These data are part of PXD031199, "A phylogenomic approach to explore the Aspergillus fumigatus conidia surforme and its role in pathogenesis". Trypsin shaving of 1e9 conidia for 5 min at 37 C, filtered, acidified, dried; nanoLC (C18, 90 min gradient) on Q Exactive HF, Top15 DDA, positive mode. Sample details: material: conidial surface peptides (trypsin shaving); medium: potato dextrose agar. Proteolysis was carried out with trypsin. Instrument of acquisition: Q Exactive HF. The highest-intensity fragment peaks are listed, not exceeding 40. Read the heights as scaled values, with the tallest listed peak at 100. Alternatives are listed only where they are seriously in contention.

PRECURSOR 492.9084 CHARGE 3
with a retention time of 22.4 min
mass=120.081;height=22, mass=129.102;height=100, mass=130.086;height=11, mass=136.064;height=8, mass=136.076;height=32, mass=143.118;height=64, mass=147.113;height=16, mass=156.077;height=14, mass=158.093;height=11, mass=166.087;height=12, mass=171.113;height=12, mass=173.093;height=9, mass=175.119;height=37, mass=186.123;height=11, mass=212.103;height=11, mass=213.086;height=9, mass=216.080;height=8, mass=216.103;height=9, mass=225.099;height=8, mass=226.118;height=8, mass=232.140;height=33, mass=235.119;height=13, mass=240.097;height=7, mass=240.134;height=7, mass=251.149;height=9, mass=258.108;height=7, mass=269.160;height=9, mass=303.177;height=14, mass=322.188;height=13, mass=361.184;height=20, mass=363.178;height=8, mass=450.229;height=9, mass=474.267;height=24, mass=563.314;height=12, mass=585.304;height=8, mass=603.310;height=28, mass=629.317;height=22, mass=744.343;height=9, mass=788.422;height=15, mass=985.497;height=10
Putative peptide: AVQEM[Oxidation]NGKEIEGR
Probability: 99%
PTMs: oxidation on M5 | Monoisotopic mass: 1475.7038 Da | Mass error: -0.3 ppm | Protein match: 28 kDa ribonucleoprotein, chloroplastic (ALT_6542, A0AAN4PS04) | Residues: 301-313 | Precursor neutral mass: 1475.703 Da
Peak labels:
mass=120.081;height=22 unknown, mass=129.102;height=100 unknown, mass=130.086;height=11 unknown, mass=136.064;height=8 unknown, mass=136.076;height=32 unknown, mass=143.118;height=64 a2, mass=147.113;height=16 unknown, mass=156.077;height=14 unknown, mass=158.093;height=11 y1-NH3, mass=166.087;height=12 unknown, mass=171.113;height=12 b2, mass=173.093;height=9 unknown, mass=175.119;height=37 y1, mass=186.123;height=11 unknown, mass=212.103;height=11 unknown, mass=213.086;height=9 unknown, mass=216.080;height=8 unknown, mass=216.103;height=9 unknown, mass=225.099;height=8 unknown, mass=226.118;height=8 unknown, mass=232.140;height=33 y2, mass=235.119;height=13 unknown, mass=240.097;height=7 unknown, mass=240.134;height=7 unknown, mass=251.149;height=9 unknown, mass=258.108;height=7 unknown, mass=269.160;height=9 unknown, mass=303.177;height=14 unknown, mass=322.188;height=13 unknown, mass=361.184;height=20 y3, mass=363.178;height=8 unknown, mass=450.229;height=9 unknown, mass=474.267;height=24 y4, mass=563.314;height=12 unknown, mass=585.304;height=8 y5-H2O, mass=603.310;height=28 y5, mass=629.317;height=22 unknown, mass=744.343;height=9 unknown, mass=788.422;height=15 y7, mass=985.497;height=10 unknown